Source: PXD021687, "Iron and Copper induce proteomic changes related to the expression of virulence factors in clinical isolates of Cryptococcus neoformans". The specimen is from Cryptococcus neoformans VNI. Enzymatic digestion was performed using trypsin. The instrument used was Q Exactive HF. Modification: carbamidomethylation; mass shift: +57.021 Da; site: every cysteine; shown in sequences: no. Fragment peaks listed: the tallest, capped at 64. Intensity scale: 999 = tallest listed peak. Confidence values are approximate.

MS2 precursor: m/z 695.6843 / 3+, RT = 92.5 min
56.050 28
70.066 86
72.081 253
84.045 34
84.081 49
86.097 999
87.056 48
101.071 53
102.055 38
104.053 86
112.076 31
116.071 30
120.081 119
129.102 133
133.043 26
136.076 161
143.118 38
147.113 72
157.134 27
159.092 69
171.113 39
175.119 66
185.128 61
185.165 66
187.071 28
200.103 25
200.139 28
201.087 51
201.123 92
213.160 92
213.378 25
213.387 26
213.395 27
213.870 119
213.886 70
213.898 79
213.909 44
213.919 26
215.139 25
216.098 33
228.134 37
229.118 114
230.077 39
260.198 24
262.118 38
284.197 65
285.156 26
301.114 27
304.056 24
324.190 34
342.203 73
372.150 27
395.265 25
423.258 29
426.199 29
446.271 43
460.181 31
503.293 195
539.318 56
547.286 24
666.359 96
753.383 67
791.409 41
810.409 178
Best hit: FDKGVMIAADNLGSYGSLAR [strong]
Mods: none
Theoretical neutral mass: 2084.0361 Da
Mass error: -2.4 ppm
Share of listed intensity explained: 62%
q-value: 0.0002
Protein: Proteasome subunit beta (CNAG_01957, J9VUK6)
Residues: 61-80
Organism: Cryptococcus neoformans
Precursor neutral mass: 2084.031 Da
Order not fixed by the main ion series: F1-V5, M6-I7, A8-L12, S17-A19
Identified fragments:
72.081,V immonium
84.081,K-NH3 immonium
86.097,L/I immonium
87.056,N immonium
104.053,M immonium
120.081,F immonium
136.076,Y immonium
143.118,internal LG-CO
157.134,internal IA-CO
171.113,internal LG
175.119,y1
185.128,internal IA
187.071,internal AD
200.139,internal NL-CO
201.123,internal SL
216.098,b4-NH3^2
228.134,internal NL
230.077,internal DN
285.156,internal NLG
301.114,internal ADN
372.150,internal AADN
446.271,y4
503.293,y5
547.286,b5
666.359,y6
753.383,y7
791.409,b7
810.409,y8